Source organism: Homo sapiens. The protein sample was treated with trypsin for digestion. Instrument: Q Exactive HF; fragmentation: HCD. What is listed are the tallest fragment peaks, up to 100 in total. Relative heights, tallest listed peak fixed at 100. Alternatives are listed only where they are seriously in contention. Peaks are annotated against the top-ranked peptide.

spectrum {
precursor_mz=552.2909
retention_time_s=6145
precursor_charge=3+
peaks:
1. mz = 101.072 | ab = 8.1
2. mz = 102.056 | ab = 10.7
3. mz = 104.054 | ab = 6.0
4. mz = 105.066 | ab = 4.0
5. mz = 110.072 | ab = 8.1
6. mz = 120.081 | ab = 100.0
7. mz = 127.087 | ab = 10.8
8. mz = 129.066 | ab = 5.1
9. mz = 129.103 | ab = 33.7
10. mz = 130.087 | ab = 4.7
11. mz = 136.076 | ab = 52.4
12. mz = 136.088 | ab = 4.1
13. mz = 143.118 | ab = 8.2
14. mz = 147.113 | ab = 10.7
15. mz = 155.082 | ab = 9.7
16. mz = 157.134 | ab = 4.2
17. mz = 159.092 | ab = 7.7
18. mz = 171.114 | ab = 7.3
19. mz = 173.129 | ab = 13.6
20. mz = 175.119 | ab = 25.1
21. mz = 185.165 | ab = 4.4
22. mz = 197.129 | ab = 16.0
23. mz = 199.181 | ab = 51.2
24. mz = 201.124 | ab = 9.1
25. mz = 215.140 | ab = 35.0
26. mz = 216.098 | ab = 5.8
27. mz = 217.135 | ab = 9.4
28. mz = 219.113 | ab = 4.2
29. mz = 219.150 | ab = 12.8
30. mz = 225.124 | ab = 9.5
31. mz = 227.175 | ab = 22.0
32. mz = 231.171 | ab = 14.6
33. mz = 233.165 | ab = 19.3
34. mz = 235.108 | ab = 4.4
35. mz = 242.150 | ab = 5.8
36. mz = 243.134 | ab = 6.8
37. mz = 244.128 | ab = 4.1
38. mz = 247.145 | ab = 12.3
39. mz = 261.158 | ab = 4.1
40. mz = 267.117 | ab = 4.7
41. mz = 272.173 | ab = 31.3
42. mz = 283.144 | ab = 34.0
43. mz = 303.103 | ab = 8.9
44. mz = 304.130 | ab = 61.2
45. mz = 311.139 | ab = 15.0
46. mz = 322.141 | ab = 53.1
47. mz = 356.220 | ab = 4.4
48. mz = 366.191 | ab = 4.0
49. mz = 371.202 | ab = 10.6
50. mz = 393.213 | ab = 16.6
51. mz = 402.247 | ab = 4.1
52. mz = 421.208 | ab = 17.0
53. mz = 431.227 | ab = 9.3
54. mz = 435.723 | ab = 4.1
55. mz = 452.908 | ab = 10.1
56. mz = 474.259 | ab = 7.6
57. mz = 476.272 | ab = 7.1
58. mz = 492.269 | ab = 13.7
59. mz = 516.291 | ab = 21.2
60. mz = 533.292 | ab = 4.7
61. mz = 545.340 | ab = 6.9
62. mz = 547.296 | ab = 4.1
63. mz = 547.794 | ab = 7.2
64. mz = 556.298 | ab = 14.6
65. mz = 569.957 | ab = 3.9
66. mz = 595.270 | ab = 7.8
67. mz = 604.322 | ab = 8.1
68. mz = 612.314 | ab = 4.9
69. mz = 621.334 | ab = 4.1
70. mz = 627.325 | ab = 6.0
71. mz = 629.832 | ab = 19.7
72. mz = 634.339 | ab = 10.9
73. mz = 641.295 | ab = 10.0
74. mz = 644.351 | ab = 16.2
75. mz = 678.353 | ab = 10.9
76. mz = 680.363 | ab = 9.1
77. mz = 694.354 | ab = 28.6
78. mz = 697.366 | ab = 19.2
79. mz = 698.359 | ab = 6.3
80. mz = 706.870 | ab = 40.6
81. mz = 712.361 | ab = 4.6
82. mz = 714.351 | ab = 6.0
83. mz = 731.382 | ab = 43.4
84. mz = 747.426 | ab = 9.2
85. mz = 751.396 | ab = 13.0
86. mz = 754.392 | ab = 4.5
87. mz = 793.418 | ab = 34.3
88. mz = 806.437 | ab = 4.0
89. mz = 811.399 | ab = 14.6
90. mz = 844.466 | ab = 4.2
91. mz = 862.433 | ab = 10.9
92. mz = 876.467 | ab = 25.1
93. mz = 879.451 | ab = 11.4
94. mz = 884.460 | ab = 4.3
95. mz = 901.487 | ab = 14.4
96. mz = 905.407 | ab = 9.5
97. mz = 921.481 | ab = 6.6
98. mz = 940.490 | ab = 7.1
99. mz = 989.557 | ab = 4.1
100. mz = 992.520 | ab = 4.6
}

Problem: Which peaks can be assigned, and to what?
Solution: {"y1": 175.119, "y2": 272.173, "y5": 644.351, "y6(2+)": 371.202, "y7(2+)": 435.723, "y8(2+)": 492.269, "y9(2+)": 556.298, "y10(2+)": 629.832, "y11(2+)": 678.353, "y12(2+)": 706.870, "b2": 243.134, "y5-17": 627.325, "y9-18(2+)": 547.296, "y12-17(2+)": 698.359, "b2-18": 225.124, "a1": 102.056, "a2": 215.140, "imm. Q": 101.072, "imm. F": 120.081}

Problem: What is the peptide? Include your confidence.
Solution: EIGPFQLEPSREPR (prob. 0.99)